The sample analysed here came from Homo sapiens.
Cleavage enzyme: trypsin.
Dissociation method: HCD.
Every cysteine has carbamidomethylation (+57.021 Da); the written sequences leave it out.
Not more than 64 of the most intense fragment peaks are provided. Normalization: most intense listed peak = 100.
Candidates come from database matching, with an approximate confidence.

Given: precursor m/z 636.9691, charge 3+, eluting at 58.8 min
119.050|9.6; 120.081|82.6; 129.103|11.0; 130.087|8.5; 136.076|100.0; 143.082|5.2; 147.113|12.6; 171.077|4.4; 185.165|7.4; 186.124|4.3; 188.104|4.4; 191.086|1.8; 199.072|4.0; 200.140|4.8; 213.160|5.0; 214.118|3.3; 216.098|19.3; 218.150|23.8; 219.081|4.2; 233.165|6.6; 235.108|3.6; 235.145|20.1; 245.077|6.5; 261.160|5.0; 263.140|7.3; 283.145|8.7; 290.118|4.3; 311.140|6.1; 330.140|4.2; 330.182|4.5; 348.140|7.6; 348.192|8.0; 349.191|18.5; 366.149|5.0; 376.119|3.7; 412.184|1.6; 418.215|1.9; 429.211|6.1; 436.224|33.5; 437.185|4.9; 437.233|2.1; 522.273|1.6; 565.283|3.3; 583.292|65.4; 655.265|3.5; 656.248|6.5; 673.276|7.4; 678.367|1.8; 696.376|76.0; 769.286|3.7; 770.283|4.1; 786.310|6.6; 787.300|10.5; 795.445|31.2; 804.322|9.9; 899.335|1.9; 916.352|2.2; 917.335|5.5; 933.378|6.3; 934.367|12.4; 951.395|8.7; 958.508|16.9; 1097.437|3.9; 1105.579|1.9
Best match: NTNVDEMFYVLFSMAK - near certain
Monoisotopic mass: 1907.8798 Da; Intensity explained: 95%; From protein: GTP-binding protein Rhes (RASD2, Q96D21); Taxon: Homo sapiens; Residues the ladder does not order: N1-T2, D5-E6
Interpreted peaks: {"imm. F": 120.081, "y1-H2O": 129.103, "y1-NH3": 130.087, "imm. Y": 136.076, "y1": 147.113, "int VL-CO": 185.165, "int NV-CO": 186.124, "a2": 188.104, "int SM-CO": 191.086, "b2-NH3": 199.072, "y2-H2O": 200.140, "int VL": 213.160, "int NV": 214.118, "b2": 216.098, "y2": 218.150, "int SM": 219.081, "int LF-CO": 233.165, "int FS": 235.108, "int YV-CO": 235.145, "int DE": 245.077, "int LF": 261.160, "int YV": 263.140, "y5-H2O 2+": 283.145, "int SMA": 290.118, "int FY": 311.140, "b3": 330.140, "int LFS-H2O": 330.182, "int FSM-H2O": 348.140, "int LFS": 348.192, "y3": 349.191, "int FSM": 366.149, "int DEM": 376.119, "b4-NH3": 412.184, "y4-H2O": 418.215, "b4": 429.211, "y4": 436.224, "int FSMA": 437.185, "y5-H2O": 565.283, "y5": 583.292, "b6-H2O": 655.265, "b6-NH3": 656.248, "b6": 673.276, "y6-H2O": 678.367, "y6": 696.376, "b7-H2O": 786.310, "b7-NH3": 787.300, "y7": 795.445, "b7": 804.322, "b8-H2O": 933.378, "b8-NH3": 934.367, "b8": 951.395, "y8": 958.508, "b9-NH3": 1097.437, "y9": 1105.579}